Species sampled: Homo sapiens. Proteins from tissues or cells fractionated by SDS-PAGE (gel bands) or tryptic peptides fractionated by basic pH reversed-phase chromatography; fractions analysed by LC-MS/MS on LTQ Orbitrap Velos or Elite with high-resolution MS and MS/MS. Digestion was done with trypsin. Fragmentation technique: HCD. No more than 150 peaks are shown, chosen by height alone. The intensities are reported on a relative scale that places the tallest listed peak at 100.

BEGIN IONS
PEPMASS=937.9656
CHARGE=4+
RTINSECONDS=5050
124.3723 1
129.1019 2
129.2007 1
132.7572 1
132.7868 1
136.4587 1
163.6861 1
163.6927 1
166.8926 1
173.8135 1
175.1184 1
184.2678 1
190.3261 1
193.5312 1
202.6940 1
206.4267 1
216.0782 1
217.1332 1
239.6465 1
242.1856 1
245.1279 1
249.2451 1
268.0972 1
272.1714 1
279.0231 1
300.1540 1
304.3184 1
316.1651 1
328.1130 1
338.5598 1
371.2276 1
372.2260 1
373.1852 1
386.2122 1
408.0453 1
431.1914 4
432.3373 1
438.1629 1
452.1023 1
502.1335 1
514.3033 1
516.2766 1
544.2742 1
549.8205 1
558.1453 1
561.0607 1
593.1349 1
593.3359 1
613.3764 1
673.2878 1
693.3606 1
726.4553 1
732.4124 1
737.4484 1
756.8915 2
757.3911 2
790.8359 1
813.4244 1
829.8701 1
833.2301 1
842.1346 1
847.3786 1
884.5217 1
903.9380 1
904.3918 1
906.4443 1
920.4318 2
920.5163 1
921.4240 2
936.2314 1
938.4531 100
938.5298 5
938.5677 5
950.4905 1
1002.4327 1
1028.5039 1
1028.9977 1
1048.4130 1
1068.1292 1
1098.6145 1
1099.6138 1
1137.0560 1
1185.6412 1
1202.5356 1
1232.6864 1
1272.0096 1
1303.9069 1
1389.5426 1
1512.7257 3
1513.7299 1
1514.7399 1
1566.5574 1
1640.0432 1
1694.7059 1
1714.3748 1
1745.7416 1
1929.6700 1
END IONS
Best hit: LKEQEC(+57.02)DVKDYGDLPFADIPN(+0.98)DSPFQIVKNPR (confidence 90%)
Calculated mass: 3747.8090 Da; Mass error: +6.5 ppm; Intensity explained: 15%; Cleavages seen: 16 of 31; Taxon: Homo sapiens
Fragment ions: 175.1184 (y1+), 242.1856 (b2+), 272.1714 (y2+), 300.1540 (int ADI), 316.1651 (int PFA), 328.1130 (int PN(+0.98)D), 371.2276 (b3+), 373.1852 (int PFQ), 386.2122 (y3+), 431.1914 (int PFAD), 514.3033 (y4+), 544.2742 (int PFADI), 549.8205 (y9++), 593.3359 (y10++), 613.3764 (y5+), 726.4553 (y6+), 756.8915 (y13++), 757.3911 (y13++ isotope), 790.8359 (b13++), 813.4244 (y14++), 847.3786 (b14++), 906.4443 (y16++), 1002.4327 (b8+), 1028.5039 (y18++), 1028.9977 (y18++ isotope), 1098.6145 (y9+), 1099.6138 (y9+ isotope)